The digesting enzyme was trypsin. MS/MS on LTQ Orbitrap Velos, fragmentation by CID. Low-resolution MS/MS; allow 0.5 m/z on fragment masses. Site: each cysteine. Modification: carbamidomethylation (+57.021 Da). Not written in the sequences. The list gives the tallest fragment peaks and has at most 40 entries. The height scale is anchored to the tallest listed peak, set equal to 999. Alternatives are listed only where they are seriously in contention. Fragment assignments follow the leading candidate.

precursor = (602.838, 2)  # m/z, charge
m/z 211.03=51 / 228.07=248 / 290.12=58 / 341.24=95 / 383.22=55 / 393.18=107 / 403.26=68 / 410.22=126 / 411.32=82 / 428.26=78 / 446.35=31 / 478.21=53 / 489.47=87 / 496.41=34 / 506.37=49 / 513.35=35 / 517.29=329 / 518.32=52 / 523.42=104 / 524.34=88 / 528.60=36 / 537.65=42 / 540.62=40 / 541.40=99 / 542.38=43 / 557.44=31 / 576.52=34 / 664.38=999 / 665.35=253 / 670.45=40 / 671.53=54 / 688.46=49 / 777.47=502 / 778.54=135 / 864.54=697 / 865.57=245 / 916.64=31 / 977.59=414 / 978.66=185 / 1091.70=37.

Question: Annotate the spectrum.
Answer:
211.03 → b2-NH3
228.07 → b2
290.12 → y2
341.24 → b3
403.26 → y3
410.22 → b4-H2O
428.26 → b4
489.47 → y8²⁺
513.35 → a5
517.29 → y4
518.32 → y4 M+1
523.42 → b5-H2O
541.40 → b5
542.38 → b5 M+1
664.38 → y5
665.35 → y5 M+1
670.45 → b6-H2O
671.53 → b6-NH3
688.46 → b6
777.47 → y6
778.54 → y6 M+1
864.54 → y7
865.57 → y7 M+1
977.59 → y8
978.66 → y8 M+1
1091.70 → y9

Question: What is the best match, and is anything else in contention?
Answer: LNLSLFNIDR, 0.99

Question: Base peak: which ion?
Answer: The annotation at m/z 664.38 is y5, which stands for the last 5 residues (FNIDR), charge 1+.

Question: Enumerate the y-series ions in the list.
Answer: y2, y3, y4, y5, y6, y7, y8 and y9.